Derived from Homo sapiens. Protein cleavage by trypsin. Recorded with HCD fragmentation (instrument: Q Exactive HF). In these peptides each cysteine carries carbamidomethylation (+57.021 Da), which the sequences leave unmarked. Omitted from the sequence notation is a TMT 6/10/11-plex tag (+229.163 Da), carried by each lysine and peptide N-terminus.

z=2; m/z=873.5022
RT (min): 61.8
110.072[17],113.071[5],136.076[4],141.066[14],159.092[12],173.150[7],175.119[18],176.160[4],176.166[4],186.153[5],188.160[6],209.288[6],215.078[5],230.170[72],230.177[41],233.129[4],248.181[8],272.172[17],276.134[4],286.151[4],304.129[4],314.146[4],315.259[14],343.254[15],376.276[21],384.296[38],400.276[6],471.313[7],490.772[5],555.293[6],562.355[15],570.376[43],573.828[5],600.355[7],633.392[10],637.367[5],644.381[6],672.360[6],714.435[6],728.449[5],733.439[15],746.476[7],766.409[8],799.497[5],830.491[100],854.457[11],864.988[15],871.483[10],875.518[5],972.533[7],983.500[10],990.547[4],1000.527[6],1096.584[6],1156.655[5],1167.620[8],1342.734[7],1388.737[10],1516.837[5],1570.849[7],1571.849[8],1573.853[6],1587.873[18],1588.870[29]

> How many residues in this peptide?
The peptide is 10 residues long.

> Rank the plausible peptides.
IQERDELAWK
Chance of being right: 0.99

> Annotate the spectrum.
230.170 (whole tag), 376.276 (y1), 343.254 (b1), 864.988 (parent-NH3(2+)), 562.355 (y2), 315.259 (a1), 159.092 (Imm-W), 854.457 (b5-NH3), 871.483 (b5), 633.392 (y3), 983.500 (b6-NH3), 1167.620 (b8-NH3), 746.476 (y4), 972.533 (y6-H2O), 471.313 (b2), 600.355 (b3), 1000.527 (b6), 1096.584 (b7-NH3), 875.518 (y5), 573.828 (y7(2+)), 990.547 (y6)